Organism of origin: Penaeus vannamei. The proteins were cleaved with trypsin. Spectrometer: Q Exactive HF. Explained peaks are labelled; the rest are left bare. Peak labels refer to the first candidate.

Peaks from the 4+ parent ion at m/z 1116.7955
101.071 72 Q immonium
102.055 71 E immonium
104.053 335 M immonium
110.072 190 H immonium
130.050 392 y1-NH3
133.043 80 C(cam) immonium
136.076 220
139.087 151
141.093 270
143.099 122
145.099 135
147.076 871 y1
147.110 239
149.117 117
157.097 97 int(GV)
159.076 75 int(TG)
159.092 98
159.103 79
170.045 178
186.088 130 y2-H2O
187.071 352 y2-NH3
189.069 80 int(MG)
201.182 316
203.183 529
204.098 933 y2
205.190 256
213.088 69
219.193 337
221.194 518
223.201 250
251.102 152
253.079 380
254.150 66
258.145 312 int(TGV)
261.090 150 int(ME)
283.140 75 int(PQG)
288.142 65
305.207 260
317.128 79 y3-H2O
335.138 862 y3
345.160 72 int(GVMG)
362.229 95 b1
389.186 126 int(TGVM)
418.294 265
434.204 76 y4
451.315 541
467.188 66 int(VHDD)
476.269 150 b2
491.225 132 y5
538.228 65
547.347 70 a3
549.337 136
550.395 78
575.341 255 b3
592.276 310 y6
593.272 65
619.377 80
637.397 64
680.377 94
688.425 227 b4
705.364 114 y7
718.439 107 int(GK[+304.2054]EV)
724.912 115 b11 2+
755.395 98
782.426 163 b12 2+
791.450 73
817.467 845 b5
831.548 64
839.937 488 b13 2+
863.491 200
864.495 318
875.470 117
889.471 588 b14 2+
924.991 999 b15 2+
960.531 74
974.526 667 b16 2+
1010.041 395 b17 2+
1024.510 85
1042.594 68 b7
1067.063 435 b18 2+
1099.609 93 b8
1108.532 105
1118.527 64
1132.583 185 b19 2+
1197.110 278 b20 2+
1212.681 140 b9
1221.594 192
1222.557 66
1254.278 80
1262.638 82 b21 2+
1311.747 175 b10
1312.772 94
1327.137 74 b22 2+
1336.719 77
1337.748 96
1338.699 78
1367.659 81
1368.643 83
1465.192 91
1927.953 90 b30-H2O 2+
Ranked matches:
#1 [+304.2054]-GNVLEPQGIVHDDVAVANMEMEC[+57.0215]DNGK[+304.2054]EVITGVMGQ, probability 99%
Modifications: an iTRAQ 8-plex tag on the N-terminus, carbamidomethylation on C23 and an iTRAQ 8-plex tag on K27 | Mass error: -3.6 ppm | Bonds covered: 28 of 35 | Neutral mass: 4463.153 Da | Termini: one end was not made by the enzyme